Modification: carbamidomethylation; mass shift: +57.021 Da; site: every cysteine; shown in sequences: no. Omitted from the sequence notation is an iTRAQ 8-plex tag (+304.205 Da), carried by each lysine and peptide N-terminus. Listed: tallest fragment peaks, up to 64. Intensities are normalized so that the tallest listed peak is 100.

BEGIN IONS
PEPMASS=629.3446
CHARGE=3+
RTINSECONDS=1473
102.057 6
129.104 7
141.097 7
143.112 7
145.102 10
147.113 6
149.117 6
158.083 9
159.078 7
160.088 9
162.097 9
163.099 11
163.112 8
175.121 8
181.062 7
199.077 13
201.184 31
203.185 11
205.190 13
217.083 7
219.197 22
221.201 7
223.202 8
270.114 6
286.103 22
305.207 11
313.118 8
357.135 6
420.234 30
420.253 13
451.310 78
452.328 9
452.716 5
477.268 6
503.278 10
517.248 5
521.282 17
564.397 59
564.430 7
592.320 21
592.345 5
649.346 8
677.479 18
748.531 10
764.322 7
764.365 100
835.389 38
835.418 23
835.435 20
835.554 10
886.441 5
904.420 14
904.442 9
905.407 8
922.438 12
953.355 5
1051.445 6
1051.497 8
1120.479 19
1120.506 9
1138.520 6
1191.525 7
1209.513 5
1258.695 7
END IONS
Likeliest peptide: DTAGDASESALLK (confident, 99%)
Modifications: only the fixed ones; Chemical formula: C66[13C]14H136N20[15N]2O29; Calculated monoisotopic mass: 1885.0254 Da; Matched intensity: 48%; Bond coverage: 12 of 12; From protein: Sodium/potassium-transporting ATPase subunit alpha (ATP1A2, A0ABI7WVX8); Organism: Felis catus; Residues whose order the peaks leave open: none
Explained peaks: [(420.234, "b(1)"), (451.310, "y(1)"), (503.278, "b(2)-H2O"), (521.282, "b(2)"), (564.397, "y(2)"), (592.320, "b(3)"), (649.346, "b(4)"), (677.479, "y(3)"), (748.531, "y(4)"), (764.365, "b(5)"), (835.418, "b(6)"), (835.554, "y(5)"), (904.442, "b(7)-H2O"), (922.438, "b(7)"), (1051.497, "b(8)"), (1120.506, "b(9)-H2O"), (1138.520, "b(9)"), (1191.525, "b(10)-H2O")]

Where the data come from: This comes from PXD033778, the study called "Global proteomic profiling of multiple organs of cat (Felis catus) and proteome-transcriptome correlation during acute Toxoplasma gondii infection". The material is from Felis catus. Conditions of this sample: time: 7 days post-infection. Protease: trypsin. Note that the instrument was TripleTOF 5600.